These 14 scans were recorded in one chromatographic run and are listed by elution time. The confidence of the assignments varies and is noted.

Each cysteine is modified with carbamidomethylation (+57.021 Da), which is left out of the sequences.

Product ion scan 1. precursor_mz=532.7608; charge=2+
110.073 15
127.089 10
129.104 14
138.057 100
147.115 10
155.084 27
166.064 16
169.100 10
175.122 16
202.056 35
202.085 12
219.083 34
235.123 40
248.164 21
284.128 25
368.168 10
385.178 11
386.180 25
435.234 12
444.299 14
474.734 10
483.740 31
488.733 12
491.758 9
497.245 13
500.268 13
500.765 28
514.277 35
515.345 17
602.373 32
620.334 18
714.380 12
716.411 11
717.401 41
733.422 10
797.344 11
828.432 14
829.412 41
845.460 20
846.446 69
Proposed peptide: AM[Oxidation]EN[Deamidated]SAGVLR
P(correct): 98%
Lower-ranked matches: none in contention
Peak assignments:
y8 846.446
y7 717.401
y8-NH3 829.412
b2 219.083
y6 602.373
parent-CH4SO 2+ 500.765
b2-CH4SO 155.084
b3-CH4SO 284.128
y1 175.122
y4 444.299
y8-H2O 828.432
y9 2+ 497.245
y9-NH3 2+ 488.733

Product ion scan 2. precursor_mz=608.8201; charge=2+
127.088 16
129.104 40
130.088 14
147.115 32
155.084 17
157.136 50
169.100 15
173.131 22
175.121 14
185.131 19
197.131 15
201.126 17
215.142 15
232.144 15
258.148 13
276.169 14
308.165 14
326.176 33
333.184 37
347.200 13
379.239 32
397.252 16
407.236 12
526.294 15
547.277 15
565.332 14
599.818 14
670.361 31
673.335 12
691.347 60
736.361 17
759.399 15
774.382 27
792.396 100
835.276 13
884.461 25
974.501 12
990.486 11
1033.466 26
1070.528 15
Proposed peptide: EIT[Dehydrated]VTGTQETR
P(correct): 85%
Lower-ranked matches: anything else (confidence 15%)
Peak assignments:
y7 792.396
y6 691.347
b3 326.176
y7-H2O 774.382
internal IT[Dehydrated]VT 397.252
b5 526.294
a2 215.142
y1 175.121
b3-H2O 308.165
y2 276.169
parent-H2O 2+ 599.818
internal VTG 258.148
y9 974.501
b4-H2O 407.236
y6-H2O 673.335

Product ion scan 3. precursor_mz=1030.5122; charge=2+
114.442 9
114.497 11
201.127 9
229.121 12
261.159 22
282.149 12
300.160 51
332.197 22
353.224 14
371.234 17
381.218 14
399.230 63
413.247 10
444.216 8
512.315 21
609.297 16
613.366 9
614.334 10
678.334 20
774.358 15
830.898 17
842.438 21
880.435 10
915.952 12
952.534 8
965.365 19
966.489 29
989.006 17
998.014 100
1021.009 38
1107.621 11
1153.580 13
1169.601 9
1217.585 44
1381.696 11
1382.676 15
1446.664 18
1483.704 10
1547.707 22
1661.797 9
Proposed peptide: EVAVITGGN[Deamidated]GGGRPDM[Oxidation]AQAGGK selected as M+1
P(correct): 90%
Lower-ranked matches: none in contention
Peak assignments:
parent-CH4SO 2+ 998.014
b4 399.230
b3 300.160
y13 1217.585
parent-H2O 2+ 1021.009
y3 261.159
y17 1547.707
y4 332.197
b5 512.315
b9 842.438
y7 678.334
y16 1446.664
a4 371.234
y18 2+ 830.898
y13 2+ 609.297
y17 2+ 774.358
b4-H2O 381.218
y13-CH4SO 1153.580
y20 2+ 915.952
b3-H2O 282.149
b2 229.121
b15 1381.696
y19 2+ 880.435
y7-CH4SO 614.334
y17-CH4SO 1483.704
b6 613.366
b13 1169.601
a2 201.127

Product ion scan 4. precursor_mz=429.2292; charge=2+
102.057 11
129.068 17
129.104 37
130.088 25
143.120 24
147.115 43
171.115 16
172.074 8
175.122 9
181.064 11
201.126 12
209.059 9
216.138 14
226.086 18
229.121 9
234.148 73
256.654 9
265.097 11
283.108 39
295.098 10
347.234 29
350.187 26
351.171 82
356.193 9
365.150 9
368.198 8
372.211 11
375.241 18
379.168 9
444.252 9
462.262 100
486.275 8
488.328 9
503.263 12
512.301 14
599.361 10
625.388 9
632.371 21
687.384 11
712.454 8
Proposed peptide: [Glu->pyro-Glu]-ENGIDLSK
P(correct): 75%
Lower-ranked matches: anything else (confidence 25%)
Peak assignments:
y4 462.262
y2 234.148
y1 147.115
b3 283.108
y1-H2O 129.104
y3 347.234
y1-NH3 130.088
internal GI-CO 143.120
y6 632.371
b2 226.086
internal GI 171.115
y2-H2O 216.138
internal LS 201.126
b3-H2O 265.097
imm(E) 102.057
b2-NH3 209.059
y4-H2O 444.252
b4-NH3 379.168
internal ID 229.121
internal NG 172.074

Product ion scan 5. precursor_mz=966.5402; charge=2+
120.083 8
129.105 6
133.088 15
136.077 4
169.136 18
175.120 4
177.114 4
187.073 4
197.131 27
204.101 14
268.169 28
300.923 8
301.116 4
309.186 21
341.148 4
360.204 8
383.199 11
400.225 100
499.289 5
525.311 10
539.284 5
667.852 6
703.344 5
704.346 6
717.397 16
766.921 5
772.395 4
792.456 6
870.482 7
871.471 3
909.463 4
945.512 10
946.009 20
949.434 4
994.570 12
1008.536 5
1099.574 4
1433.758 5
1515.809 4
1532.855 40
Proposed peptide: KAEPVPAVTTPENVVPVAN
P(correct): 90%
Lower-ranked matches: none in contention
Peak assignments:
y4 400.225
b15 1532.855
internal VPA 268.169
internal PV 197.131
internal PV-CO 169.136
b14 2+ 717.397
y2 204.101
b10 994.570
y4-NH3 383.199
b5 525.311
b13 2+ 667.852
y5 499.289
b15 2+ 766.921
internal PEN 341.148
y2-NH3 187.073
b15-NH3 1515.809

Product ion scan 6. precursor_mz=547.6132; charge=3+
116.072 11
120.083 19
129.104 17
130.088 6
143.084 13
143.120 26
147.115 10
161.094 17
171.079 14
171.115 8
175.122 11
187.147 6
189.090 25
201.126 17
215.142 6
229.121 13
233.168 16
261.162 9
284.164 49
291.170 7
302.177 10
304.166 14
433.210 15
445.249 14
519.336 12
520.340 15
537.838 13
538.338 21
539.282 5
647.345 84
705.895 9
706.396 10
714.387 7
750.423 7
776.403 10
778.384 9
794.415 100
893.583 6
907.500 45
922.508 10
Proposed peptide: DKGEYVGIDM[Oxidation]DLLR selected as M+1
P(correct): 35%
Lower-ranked matches: anything else (confidence 65%)
Peak assignments:
y1 175.122
y6 778.384

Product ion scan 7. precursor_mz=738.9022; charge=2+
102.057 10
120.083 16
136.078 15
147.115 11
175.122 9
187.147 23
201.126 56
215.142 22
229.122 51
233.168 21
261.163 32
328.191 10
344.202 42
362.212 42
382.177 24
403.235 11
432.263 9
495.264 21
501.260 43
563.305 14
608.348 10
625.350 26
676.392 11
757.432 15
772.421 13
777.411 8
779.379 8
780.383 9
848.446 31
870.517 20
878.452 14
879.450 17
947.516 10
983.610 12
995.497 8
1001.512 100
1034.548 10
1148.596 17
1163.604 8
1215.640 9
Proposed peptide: TIVYDIFPPQQR
P(correct): 75%
Lower-ranked matches: anything else (confidence 25%)
Peak assignments:
y5 625.350
a2 187.147
b2 215.142
imm(F) 120.083
imm(Y) 136.078
y6 772.421
y1 175.122
y9 1163.604

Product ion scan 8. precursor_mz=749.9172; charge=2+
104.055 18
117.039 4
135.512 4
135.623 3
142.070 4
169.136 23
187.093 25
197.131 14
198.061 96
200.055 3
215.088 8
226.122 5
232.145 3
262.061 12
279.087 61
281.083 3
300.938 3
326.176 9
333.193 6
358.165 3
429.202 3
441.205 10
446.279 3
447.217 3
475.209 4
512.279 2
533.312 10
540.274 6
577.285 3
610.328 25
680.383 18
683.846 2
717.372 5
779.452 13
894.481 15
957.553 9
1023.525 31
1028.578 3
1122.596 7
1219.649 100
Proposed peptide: not identified

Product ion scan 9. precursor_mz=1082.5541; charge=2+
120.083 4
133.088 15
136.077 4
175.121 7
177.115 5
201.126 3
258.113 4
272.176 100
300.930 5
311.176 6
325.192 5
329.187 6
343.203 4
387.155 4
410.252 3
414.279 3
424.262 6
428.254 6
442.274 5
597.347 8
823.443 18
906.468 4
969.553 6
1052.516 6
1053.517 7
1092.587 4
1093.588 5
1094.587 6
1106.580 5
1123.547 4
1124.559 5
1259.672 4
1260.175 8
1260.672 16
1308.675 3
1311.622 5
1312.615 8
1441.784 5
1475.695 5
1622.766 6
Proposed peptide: IAGTVVFYGMAGGDPEPIDPR selected as M+2
P(correct): 90%
Lower-ranked matches: none in contention
Peak assignments:
y2 272.176
y7 823.443
y13 13C 1312.615
y5 597.347
y1 175.121
y10 13C 1053.517
internal AGTV 329.187
y10 1052.516
b5-H2O 424.262
b4-H2O 325.192
y11 13C 1124.559
y13 1311.622
b5 442.274
y11 1123.547
imm(F) 120.083
b4 343.203
imm(Y) 136.077
internal TV 201.126
a5 414.279

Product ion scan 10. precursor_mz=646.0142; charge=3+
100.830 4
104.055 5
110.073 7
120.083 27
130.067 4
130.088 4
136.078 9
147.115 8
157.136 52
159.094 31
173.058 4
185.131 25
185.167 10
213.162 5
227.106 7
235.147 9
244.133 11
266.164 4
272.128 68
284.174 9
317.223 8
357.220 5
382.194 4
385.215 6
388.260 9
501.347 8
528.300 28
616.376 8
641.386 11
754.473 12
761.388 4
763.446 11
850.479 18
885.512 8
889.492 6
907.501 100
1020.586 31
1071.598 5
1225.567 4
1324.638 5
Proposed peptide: FGTDAEHILFNGPYIIK selected as M+1
P(correct): 25%
Lower-ranked matches: FGTDAEHILFN[Deamidated]GPYIIK (confidence 5%); anything else (confidence 70%)
Either deamidation, or the instrument picked a heavier isotope.
Peak assignments (top candidate):
imm(F) 120.083
imm(Y) 136.078
y1 147.115
y5-NH3 616.376
imm(H) 110.073
y1-NH3 130.088

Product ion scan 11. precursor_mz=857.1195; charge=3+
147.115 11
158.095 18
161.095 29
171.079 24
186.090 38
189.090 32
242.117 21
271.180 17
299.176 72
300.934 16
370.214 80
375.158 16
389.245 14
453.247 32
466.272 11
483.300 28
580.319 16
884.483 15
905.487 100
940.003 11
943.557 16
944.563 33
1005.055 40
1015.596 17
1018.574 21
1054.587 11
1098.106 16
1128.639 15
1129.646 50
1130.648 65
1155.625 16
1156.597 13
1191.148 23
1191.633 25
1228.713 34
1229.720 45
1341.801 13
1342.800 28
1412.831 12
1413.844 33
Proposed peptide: TSADSVLQIAAHEEVIPLDELYR
P(correct): 90%
Lower-ranked matches: none in contention
Peak assignments:
y7 905.487
y17 2+ 1005.055
b2 189.090
y7 2+ 453.247
a2 161.095
b2-H2O 171.079
y21 2+ 1191.148
y8 1018.574
b3-H2O 242.117
y1-NH3 158.095
y19 2+ 1098.106
y4 580.319
b4 375.158
y20 2+ 1155.625
y15 2+ 884.483
y16-NH3 2+ 940.003
y18 2+ 1054.587

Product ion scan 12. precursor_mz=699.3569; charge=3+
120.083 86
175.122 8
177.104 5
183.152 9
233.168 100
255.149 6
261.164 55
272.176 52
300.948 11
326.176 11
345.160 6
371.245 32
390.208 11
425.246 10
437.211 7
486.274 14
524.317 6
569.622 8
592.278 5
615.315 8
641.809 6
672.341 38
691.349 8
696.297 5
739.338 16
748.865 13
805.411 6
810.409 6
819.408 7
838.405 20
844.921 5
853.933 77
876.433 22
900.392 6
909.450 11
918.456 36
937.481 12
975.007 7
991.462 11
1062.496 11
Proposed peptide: no reliable match

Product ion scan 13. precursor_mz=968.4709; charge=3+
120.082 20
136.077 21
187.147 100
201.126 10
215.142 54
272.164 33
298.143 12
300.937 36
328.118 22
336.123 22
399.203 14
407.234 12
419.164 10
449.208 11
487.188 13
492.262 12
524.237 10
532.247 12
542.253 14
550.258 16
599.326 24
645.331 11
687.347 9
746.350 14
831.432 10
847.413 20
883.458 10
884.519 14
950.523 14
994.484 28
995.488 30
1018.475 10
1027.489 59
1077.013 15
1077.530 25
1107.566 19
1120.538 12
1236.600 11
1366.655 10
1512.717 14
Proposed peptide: TLGYDLSVPDDLTFEELFTSM[Oxidation]LHDK selected as M+1
P(correct): 98%
Lower-ranked matches: none in contention
Peak assignments:
a2 187.147
y17 2+ 1027.489
b2 215.142
b3 272.164
y17-CH4SO 2+ 995.488
y8 994.484
internal GYD 336.123
internal PDD 328.118
imm(Y) 136.077
y7 847.413
imm(F) 120.082
y9 1107.566
b5 550.258
y18 2+ 1077.013
y12 1512.717
y6 746.350
y3 399.203
internal PDDLT 542.253
y19 2+ 1120.538
b5-H2O 532.247
b6-H2O 645.331
y10 1236.600
internal LGYD 449.208
internal LS 201.126
b8-H2O 831.432
y17-H2O 2+ 1018.475

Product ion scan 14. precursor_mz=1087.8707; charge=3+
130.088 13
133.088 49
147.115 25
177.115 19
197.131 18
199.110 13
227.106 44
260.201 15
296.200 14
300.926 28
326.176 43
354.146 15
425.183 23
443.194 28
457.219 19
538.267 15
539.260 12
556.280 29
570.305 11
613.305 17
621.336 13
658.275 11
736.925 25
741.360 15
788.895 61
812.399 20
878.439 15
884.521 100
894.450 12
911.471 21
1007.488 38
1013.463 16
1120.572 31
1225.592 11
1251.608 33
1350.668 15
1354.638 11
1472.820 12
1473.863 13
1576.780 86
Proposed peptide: ENQALGQAVENAEVDVP[Oxidation]EVMIEQETEMLK selected as M+2
P(correct): 65%
Lower-ranked matches: ENQALGQAVENAEVDVPEVM[Oxidation]IEQETEMLK selected as M+2 (confidence 30%)
These differ only in where the modification sits.
Peak assignments (top candidate):
y8 1007.488
y10 1251.608
y9 1120.572
b5 556.280
b4 443.194
y1 147.115
b4-H2O 425.183
b9 911.471
b8 812.399
b6 613.305
y11 1350.668
b7 741.360
y7 878.439
b3-H2O 354.146
b5-H2O 538.267
y2 260.201
y1-NH3 130.088
y5 621.336
b9-NH3 894.450
b5-NH3 539.260
b12 1225.592
b13 1354.638

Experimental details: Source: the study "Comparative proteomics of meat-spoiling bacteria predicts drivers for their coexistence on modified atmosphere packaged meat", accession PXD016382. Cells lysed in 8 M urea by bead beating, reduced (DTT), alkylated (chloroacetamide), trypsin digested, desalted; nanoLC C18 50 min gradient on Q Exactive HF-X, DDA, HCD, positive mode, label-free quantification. Recorded for this sample: material: bacterial cells; medium: meat simulation medium; time: exponential growth phase. Protease used: trypsin. Instrument: Q Exactive HF-X, HCD.